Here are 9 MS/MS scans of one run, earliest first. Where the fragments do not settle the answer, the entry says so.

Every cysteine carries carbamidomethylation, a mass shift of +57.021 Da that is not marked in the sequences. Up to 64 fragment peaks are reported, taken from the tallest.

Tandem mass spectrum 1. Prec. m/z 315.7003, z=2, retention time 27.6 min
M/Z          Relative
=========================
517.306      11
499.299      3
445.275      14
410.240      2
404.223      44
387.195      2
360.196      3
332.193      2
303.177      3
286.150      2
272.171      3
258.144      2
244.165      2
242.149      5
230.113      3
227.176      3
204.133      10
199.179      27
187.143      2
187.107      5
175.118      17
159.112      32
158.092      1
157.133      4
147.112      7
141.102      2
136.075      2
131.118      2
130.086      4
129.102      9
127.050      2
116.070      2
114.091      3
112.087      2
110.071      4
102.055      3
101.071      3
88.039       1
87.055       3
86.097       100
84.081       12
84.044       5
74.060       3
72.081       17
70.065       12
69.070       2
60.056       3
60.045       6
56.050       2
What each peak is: {"147.112": "y1 +K", "204.133": "y2 +G", "517.306": "y6", "242.149": "b3 +IAG", "129.102": "y1-H2O", "130.086": "y1-NH3", "187.107": "y2-NH3", "410.240": "b5-NH3", "157.133": "a2", "84.081": "Imm-K-NH3", "86.097": "Imm-L/I"}
Potential peptides:
1. IAGKGGK, probability 30%
2. something unlisted, probability 70%

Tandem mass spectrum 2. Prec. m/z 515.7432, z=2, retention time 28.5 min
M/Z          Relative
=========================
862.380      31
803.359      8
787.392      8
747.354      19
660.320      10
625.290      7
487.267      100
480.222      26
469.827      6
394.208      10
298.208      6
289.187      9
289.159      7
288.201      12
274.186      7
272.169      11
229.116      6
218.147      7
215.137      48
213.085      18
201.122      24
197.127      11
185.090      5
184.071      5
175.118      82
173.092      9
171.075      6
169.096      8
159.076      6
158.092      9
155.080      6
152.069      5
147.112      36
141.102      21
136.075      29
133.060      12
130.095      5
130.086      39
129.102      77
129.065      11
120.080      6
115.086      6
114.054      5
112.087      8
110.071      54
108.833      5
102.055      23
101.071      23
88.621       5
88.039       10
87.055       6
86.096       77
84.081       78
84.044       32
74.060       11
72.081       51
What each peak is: none
Potential peptides: unknown

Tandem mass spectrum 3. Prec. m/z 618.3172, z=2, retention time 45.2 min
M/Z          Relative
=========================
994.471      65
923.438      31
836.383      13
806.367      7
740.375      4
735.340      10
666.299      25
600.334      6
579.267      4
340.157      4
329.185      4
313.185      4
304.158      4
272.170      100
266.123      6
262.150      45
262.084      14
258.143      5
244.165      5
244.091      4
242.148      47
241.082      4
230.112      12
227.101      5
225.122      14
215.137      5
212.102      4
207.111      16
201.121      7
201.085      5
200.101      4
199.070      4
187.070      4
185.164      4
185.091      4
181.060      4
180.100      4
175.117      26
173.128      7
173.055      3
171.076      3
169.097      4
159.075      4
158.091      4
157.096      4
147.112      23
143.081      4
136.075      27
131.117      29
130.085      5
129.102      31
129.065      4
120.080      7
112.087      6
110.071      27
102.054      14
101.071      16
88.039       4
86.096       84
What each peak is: {"175.117": "y1 +R", "579.267": "y5", "666.299": "y6 +S", "923.438": "y9 +SGL", "994.471": "y10 +A", "242.148": "b2 +LQ", "313.185": "b3 +A", "158.091": "y1-NH3", "225.122": "b2-NH3", "258.143": "int SGL", "86.096": "Imm-L/I", "101.071": "Imm-Q", "102.054": "Imm-E", "112.087": "Imm-R-NH3"}
Potential peptides:
1. LQASGLSSESTR, probability 60%
2. something unlisted, probability 40%

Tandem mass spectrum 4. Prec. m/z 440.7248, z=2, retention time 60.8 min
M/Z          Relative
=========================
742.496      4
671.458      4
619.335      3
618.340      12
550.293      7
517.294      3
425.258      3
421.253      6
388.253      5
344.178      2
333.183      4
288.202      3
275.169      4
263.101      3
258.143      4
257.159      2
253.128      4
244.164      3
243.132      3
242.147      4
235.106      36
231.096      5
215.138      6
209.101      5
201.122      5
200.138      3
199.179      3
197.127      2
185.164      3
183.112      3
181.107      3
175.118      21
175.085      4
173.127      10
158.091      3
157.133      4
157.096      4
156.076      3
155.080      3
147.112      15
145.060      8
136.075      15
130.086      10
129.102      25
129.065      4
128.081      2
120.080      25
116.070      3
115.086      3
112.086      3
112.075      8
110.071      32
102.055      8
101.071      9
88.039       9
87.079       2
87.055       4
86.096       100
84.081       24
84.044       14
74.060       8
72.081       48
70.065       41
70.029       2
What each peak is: {"147.112": "y1 +K", "275.169": "y2 +Q", "388.253": "y3 +L", "517.294": "y4 +E", "618.340": "y5 +T", "263.101": "b2 +DF", "129.102": "y1-H2O", "130.086": "y1-NH3", "257.159": "y2-H2O", "258.143": "y2-NH3", "88.039": "a1", "235.106": "a2", "344.178": "int TEL", "74.060": "Imm-T", "84.044": "Imm-E-H2O", "84.081": "Imm-K-NH3", "86.096": "Imm-L/I", "101.071": "Imm-Q", "102.055": "Imm-E", "120.080": "Imm-F"}
Potential peptides:
1. DFTELQK, probability 85%
2. something unlisted, probability 15%
Residues the ladder does not order: D1-F2

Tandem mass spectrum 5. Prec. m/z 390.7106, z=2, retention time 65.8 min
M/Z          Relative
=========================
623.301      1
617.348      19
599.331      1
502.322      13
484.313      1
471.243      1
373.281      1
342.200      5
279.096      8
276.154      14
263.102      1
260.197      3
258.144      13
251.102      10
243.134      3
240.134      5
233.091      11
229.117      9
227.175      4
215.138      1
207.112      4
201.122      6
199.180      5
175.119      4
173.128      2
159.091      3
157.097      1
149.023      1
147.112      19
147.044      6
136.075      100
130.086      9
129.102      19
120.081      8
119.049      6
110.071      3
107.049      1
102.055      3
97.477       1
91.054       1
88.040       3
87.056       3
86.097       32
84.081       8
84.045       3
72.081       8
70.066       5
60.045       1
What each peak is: none
Potential peptides: none found

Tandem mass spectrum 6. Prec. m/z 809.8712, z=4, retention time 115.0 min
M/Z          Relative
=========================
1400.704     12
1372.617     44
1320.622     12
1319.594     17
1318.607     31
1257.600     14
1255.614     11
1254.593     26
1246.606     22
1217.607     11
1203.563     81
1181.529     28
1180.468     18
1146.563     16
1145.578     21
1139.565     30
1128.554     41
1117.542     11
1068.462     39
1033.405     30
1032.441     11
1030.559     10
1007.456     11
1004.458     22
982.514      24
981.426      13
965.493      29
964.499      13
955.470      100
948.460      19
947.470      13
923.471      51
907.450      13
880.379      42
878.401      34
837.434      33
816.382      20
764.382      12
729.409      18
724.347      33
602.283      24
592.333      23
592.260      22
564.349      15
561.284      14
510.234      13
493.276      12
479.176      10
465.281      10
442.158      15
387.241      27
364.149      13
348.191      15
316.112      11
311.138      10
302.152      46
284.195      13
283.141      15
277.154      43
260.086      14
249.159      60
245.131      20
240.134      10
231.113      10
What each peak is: none
Potential peptides: unassigned
Part of the spectrum fits: IYAEDPDNNFM[+15.9949]PGAGPLVHLSTPSADM[+15.9949]STR, 4+, precursor 809.62. Ions: b2 277.154, b3 348.191, y4 510.234, b5 592.260, y8 880.379, y9 981.426, y10 1068.462, y12 1318.607

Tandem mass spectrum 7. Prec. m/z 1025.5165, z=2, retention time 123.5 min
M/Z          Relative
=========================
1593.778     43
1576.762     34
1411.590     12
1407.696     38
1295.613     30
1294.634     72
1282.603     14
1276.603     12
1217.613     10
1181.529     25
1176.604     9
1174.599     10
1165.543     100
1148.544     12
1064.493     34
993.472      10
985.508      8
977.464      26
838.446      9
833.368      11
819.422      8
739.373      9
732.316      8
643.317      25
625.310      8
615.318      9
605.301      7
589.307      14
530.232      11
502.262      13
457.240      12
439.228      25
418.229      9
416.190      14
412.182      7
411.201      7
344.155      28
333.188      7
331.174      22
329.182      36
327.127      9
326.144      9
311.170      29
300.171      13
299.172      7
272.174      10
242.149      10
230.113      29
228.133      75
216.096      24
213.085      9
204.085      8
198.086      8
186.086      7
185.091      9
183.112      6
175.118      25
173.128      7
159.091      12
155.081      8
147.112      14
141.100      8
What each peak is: none
Potential peptides: unidentified

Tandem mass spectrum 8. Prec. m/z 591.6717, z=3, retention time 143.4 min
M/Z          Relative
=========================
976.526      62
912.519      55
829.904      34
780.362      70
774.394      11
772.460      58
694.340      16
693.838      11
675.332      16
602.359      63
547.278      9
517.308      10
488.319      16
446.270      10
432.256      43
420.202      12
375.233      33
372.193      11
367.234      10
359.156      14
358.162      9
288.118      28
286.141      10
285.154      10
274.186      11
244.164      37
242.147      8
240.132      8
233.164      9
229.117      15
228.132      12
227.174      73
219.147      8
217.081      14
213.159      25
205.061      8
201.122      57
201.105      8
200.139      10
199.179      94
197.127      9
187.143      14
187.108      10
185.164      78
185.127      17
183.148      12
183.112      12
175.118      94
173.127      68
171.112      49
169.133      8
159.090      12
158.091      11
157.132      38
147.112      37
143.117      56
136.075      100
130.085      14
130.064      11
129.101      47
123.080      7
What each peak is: {"175.118": "y1 +R", "375.233": "y3 +SI", "488.319": "y4 +L", "602.359": "y5 +N", "772.460": "y7 +GL", "976.526": "y9 +GM[+15.9949]", "227.174": "b2 +IL", "158.091": "y1-NH3", "912.519": "y9-CH4SO", "199.179": "a2", "242.147": "int AIG", "285.154": "int GLN", "288.118": "int ATD", "359.156": "int ATDA"}
Potential peptides:
1. ILVATDAIGM[+15.9949]GLNLSIR, probability 90%
Residues the ladder does not order: V3-I8, G9-M10, G11-L12, S15-I16

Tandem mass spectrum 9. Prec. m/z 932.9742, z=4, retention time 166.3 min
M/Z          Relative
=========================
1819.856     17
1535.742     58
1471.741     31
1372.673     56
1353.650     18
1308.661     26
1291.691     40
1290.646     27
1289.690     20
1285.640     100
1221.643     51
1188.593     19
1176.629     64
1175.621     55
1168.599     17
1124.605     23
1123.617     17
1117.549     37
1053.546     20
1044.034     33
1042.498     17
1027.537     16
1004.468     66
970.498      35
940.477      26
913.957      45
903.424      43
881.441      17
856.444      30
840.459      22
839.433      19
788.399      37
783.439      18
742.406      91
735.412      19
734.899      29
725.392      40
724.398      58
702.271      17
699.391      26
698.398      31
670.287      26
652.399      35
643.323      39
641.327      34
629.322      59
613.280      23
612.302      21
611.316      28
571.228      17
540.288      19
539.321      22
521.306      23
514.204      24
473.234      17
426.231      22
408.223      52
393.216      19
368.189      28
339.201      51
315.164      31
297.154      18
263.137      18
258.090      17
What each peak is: {"393.216": "y3 +M[+15.9949]VK", "540.288": "y4 +F", "641.327": "y5 +T", "788.399": "y6 +F", "903.424": "y7 +D", "1004.468": "y8 +T", "1117.549": "y9 +L", "1188.593": "y10 +A", "1285.640": "y11 +P", "643.323": "y11(2+)", "1372.673": "y12 +S", "1535.742": "y13 +Y", "315.164": "b3 +NVT", "473.234": "b5 +AS", "629.322": "b7 +GV", "742.406": "b8 +I", "940.477": "y8-CH4SO", "1221.643": "y11-CH4SO", "1471.741": "y13-CH4SO", "297.154": "b3-H2O", "368.189": "b4-H2O", "611.316": "b7-H2O", "612.302": "b7-NH3", "724.398": "b8-H2O", "258.090": "int PC", "263.137": "int VY", "339.201": "int IPQ", "426.231": "int PQIS", "514.204": "int PCAGGA", "652.399": "int PQISLI"}
Potential peptides:
1. NVTASGVIPQISLIMGPCAGGAVYSPALTDFTFM[+15.9949]VK, probability 90%
Residues the ladder does not order: N1-T3, A4-S5, G6-V7, P9-V23, M34-K36

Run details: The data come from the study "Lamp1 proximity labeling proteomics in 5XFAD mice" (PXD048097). The material is from Mus musculus. Conditions of this sample: treatment: proximity labeling with Lamp1 bait. The proteins underwent trypsin digestion. Mass spectrometer: Q Exactive. Fragmentation method: HCD.